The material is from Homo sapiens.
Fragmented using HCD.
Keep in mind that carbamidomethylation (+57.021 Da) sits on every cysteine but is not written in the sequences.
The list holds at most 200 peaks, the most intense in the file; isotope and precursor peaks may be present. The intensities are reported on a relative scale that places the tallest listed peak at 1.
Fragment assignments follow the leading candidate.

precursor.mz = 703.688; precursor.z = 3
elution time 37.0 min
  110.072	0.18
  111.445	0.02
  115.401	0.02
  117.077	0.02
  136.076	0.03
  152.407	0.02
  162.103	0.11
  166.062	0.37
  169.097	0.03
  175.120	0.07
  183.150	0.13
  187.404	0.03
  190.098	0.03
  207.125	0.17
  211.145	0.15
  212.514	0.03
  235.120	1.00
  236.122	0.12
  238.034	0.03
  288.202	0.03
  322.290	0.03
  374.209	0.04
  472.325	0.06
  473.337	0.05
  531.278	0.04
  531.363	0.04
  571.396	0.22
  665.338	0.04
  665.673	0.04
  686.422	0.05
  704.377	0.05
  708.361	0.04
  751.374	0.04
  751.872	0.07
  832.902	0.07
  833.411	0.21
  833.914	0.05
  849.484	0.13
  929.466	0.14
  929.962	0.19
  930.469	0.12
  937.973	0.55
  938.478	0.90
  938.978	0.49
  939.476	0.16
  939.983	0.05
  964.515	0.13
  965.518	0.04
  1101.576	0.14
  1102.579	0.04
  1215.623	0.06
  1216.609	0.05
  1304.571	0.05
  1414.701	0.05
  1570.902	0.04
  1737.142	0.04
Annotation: 175.120 = y1 +R | 288.202 = y2 +L | 472.325 = y4 +AL | 571.396 = y5 +V | 686.422 = y6 +D | 849.484 = y7 +Y | 964.515 = y8 +D | 1101.576 = y9 +H | 1215.623 = y10 +N | 1414.701 = y12 +AQ | 751.374 = y13^2 +S | 832.902 = y14^2 +Y | 937.973 = y16^2 +PL | 235.120 = b2 +PH | 929.466 = y16-NH3^2 | 207.125 = a2 | 183.150 = int. PL-CO | 211.145 = int. PL | 374.209 = int. PLY | 110.072 = immonium H | 136.076 = immonium Y | 236.122 = b2 M+1 | 751.872 = y13^2 M+1 | 929.962 = y16-NH3^2 M+1 | 930.469 = y16-NH3^2 M+2 | 938.478 = y16^2 M+1 | 938.978 = y16^2 M+2 | 939.476 = y16^2 M+3 | 965.518 = y8 M+1 | 1102.579 = y9 M+1
Best candidate: PHPLYSAQNHDYDVALLR
Est. probability: 99%
Close rivals: none in contention
Mods: none
Intensity explained: 79%
Bond coverage: 13 of 17
From protein: Transmembrane protease serine 5 (TMPRSS5, Q9H3S3)
Position in protein: 296-313
Observed mass: 2108.042 Da